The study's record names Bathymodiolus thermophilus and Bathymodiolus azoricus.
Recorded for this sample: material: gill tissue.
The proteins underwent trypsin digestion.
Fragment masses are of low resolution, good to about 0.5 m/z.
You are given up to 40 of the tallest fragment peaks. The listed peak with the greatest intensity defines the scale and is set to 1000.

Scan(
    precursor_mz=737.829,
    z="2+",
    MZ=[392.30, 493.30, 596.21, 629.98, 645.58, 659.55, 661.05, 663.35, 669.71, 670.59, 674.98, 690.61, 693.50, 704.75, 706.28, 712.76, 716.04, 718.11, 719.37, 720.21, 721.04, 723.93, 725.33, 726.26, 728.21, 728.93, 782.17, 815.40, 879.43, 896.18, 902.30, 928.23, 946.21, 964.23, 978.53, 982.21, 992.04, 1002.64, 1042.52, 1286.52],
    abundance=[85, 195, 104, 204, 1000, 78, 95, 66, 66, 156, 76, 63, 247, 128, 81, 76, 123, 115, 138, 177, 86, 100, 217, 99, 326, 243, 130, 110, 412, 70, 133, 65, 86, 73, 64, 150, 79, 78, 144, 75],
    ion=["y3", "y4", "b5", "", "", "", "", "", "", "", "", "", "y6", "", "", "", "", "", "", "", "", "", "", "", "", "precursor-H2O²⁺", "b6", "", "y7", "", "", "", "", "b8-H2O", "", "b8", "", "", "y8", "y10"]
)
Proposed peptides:
1. STDEYWSLTMNK, probability 0.99
Elemental formula: C64H95N15O23S
Intensity explained: 31%
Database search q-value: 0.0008
Neutral mass: 1473.643 Da
Order not shown by the fragments: S1-T2, D3-E4, S7-L8, M10-K12